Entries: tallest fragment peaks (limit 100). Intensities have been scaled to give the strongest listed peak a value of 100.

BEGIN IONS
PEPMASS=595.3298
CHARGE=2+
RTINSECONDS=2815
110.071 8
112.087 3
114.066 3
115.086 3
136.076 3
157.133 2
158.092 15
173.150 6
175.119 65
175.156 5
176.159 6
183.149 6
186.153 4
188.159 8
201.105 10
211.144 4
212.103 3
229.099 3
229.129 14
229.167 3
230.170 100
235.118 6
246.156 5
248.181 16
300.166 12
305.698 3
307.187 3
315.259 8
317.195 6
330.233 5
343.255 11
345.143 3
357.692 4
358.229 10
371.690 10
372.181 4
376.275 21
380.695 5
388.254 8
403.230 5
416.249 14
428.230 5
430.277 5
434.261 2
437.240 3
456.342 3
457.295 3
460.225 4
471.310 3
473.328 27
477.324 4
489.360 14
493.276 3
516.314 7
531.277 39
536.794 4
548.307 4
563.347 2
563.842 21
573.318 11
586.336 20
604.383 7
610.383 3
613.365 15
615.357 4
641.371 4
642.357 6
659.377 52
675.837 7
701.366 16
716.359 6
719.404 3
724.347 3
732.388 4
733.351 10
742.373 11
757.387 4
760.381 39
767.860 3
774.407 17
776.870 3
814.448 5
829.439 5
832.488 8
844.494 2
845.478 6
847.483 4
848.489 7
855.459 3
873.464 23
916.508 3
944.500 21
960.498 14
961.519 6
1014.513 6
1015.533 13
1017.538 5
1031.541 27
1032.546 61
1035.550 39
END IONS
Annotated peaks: 112.087 (imm(R-NH3)), 158.092 (y1-NH3), 175.119 (y1), 229.129 (y2-NH3), 230.170 (tag ion), 246.156 (y2), 300.166 (y3-NH3), 317.195 (y3), 388.254 (a1), 416.249 (b1), 430.277 (y4), 531.277 (b2), 641.371 (y6-H2O), 642.357 (y6-NH3), 659.377 (y6), 732.388 (a4), 742.373 (b4-H2O), 757.387 (y7-NH3), 760.381 (b4), 774.407 (y7), 855.459 (b5-H2O), 873.464 (b5), 916.508 (a6), 944.500 (b6), 1015.533 (b7)
Ranked matches:
1) (+229.16)-WDQTLAAR: 0.98
Modified residues: a TMT 6/10/11-plex tag on the N-terminus | Theoretical neutral mass: 1188.6454 Da | Mass error: -0.3 ppm | Intensity explained: 45% | Bond coverage: 6 of 7 | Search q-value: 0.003 | Neutral mass: 1188.645 Da

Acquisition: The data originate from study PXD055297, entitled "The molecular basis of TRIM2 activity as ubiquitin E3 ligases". Species in the dataset: Homo sapiens and Mus musculus. The sample: method: TMT isobaric labelling, high pH reversed-phase fractionation, nanoLC-MS/MS DDA; fraction: fraction 11. The proteins had been digested by trypsin. Precursor fragmentation: HCD.